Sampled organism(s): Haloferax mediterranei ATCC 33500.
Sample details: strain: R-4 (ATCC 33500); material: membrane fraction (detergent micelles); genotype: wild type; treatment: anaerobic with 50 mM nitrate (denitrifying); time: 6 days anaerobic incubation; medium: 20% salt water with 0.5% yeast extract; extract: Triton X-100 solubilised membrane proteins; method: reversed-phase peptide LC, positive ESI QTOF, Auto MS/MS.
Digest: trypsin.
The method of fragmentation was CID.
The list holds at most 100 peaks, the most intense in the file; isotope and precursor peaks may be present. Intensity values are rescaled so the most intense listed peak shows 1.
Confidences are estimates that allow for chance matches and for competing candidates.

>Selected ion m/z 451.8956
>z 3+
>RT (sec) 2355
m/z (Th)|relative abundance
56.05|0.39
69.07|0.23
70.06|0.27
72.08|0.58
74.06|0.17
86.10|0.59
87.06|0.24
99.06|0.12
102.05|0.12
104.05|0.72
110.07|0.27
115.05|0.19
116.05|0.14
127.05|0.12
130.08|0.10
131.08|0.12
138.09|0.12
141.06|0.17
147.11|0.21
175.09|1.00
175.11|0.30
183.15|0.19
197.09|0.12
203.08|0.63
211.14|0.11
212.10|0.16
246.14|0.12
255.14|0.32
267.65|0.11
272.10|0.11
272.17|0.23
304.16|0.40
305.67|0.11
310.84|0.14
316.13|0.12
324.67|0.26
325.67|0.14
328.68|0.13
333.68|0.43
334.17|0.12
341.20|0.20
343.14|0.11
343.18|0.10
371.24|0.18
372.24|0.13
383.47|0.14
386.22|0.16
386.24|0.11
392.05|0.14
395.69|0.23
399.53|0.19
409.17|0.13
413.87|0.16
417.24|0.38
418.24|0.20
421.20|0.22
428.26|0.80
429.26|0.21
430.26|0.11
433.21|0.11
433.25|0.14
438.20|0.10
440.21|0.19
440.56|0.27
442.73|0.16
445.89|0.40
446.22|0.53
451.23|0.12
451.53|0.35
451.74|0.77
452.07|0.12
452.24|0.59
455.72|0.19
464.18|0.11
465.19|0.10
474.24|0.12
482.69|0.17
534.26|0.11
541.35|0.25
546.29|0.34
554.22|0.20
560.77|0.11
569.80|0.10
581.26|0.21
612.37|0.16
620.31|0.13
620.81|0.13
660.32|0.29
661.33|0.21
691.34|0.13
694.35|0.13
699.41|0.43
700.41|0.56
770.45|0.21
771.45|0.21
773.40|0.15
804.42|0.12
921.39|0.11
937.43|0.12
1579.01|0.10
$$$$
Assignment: GGTEHVINELER, probability 0.99
PTMs: none
Bonds covered: 8 of 11
Precursor neutral mass: 1352.665 Da
Residues whose order the peaks leave open: E4-V6
Annotation: [(72.08, "imm V"), (74.06, "imm T"), (86.10, "imm L/I"), (87.06, "a(2)"), (102.05, "imm E"), (110.07, "imm H"), (115.05, "b(2)"), (175.11, "y(1)"), (304.16, "y(2)"), (395.69, "b(8)-H2O(2+)"), (417.24, "y(3)"), (418.24, "y(3) isotope"), (445.89, "parent-H2O(3+)"), (446.22, "parent-NH3(3+)"), (464.18, "b(5)-H2O"), (546.29, "y(4)"), (560.77, "y(9)-H2O(2+)"), (569.80, "y(9)(2+)"), (581.26, "b(6)"), (620.31, "y(10)(2+)"), (620.81, "y(10)(2+) isotope"), (660.32, "y(5)"), (694.35, "b(7)"), (773.40, "y(6)"), (937.43, "b(9)")]